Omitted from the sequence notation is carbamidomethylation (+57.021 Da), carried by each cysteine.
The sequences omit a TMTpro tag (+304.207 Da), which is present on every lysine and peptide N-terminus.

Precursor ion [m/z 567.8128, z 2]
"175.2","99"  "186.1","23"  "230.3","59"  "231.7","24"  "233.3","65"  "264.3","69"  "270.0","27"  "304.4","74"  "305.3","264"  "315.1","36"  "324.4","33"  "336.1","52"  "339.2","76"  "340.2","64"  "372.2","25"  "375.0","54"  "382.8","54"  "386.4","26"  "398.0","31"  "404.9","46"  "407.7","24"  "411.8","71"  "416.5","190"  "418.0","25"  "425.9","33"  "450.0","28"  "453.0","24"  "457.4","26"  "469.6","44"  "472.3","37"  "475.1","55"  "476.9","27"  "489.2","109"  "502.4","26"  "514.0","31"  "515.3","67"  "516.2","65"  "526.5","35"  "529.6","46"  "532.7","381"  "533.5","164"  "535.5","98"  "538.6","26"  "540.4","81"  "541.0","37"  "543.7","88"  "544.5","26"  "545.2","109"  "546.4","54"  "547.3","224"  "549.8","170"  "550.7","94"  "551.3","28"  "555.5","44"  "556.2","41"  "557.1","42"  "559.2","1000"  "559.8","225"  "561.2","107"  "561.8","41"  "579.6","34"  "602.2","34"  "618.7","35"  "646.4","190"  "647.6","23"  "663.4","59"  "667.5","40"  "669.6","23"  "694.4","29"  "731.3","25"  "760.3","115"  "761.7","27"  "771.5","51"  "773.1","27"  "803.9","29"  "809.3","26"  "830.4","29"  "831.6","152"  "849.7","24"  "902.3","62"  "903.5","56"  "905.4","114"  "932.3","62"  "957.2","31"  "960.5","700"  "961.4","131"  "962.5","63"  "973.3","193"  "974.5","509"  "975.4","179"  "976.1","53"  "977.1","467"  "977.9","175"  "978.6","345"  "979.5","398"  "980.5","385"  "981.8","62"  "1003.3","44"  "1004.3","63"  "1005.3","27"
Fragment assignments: 175.2 y1, 489.2 y4, 646.4 b3, 760.3 b4, 831.6 b5, 960.5 b6, 515.3 b2-H2O, 559.2 parent-H2O 2+, 647.6 b3 M+1, 961.4 b6 M+1
Matches:
- NNLNAER (high, 90%)
Mods: only the fixed ones | Formula: C40[13C]7H80N14[15N]2O16 | Theoretical neutral mass: 1133.6114 Da | Precursor error: -0.3 ppm | Intensity explained: 25% | Backbone bonds with an ion: 4 of 6 | Protein match: Adenomatous polyposis coli protein (APC, P25054) | Organism: Homo sapiens | Measured neutral mass: 1133.611 Da | Residues whose order the peaks leave open: N1-L3

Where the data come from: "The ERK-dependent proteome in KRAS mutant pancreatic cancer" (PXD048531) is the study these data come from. organism=Homo sapiens. Experimental condition: material: cultured cells; health: pancreatic ductal adenocarcinoma (KRAS mutant); extract: total peptides (global proteome); multiplexed conditions: SCH772984 1 uM vs vehicle (DMSO), 1 h and 24 h; fraction: 8. Proteins were digested with trypsin. Mass spectrometer: Orbitrap Fusion Lumos. Fragmentation method: CID. Fragment m/z values are accurate only to about 0.5.